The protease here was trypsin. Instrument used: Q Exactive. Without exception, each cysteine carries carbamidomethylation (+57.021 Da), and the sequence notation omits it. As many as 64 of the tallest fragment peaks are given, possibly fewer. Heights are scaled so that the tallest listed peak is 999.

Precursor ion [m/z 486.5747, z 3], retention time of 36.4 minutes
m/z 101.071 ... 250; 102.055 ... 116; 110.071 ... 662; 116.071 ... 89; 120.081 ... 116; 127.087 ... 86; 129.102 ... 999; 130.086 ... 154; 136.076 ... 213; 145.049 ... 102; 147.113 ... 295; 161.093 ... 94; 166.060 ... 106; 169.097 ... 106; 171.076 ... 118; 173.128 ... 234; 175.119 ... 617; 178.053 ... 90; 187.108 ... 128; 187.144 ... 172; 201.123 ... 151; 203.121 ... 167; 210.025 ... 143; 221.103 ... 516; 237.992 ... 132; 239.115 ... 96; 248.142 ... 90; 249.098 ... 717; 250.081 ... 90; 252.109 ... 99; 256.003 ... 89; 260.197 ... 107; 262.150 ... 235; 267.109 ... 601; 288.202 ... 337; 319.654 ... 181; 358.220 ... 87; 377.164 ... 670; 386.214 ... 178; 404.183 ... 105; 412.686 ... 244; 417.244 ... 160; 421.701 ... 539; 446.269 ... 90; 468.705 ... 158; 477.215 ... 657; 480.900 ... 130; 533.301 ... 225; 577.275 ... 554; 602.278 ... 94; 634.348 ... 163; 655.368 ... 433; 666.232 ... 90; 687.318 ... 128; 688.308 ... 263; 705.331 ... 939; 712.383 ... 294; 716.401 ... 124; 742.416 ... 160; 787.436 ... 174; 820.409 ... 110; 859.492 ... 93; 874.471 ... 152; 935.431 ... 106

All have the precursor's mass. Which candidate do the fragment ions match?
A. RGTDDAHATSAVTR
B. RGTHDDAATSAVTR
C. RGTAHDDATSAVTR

The answer is C.

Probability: 99%
Identified fragments: 110.071 [H immonium] | 175.119 [y1] | 319.654 [b6^2] | 358.220 [a4] | 377.164 [b7^2] | 386.214 [b4] | 412.686 [b8^2] | 446.269 [y4] | 480.900 [precursor-NH3^3] | 533.301 [y5] | 634.348 [y6] | 820.409 [y8] | 935.431 [y9]